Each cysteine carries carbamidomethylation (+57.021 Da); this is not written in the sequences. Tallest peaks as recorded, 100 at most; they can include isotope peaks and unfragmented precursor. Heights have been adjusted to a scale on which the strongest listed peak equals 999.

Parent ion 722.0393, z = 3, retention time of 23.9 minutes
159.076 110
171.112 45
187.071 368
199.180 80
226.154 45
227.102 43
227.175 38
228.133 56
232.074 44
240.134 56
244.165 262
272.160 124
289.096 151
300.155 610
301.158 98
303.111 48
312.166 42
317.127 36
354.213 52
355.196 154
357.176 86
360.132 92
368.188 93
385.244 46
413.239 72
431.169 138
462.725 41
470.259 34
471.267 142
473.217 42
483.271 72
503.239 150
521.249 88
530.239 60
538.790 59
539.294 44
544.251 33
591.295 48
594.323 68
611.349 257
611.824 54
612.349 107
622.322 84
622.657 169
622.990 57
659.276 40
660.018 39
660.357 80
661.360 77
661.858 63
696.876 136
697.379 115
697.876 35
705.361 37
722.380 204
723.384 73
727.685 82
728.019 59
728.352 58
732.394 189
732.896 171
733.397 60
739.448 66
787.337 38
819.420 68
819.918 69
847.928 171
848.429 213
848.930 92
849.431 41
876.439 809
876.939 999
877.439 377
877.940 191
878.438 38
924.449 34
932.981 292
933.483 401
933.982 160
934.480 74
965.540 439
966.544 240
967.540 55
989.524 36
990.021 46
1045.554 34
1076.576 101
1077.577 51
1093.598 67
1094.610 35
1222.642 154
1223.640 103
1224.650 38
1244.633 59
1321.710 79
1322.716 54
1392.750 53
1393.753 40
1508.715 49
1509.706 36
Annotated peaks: no ion series assigned
Peptide call: unidentified

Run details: Conditions of this sample: method: data-dependent acquisition. Proteolytic enzyme: trypsin. Fragmentation | HCD.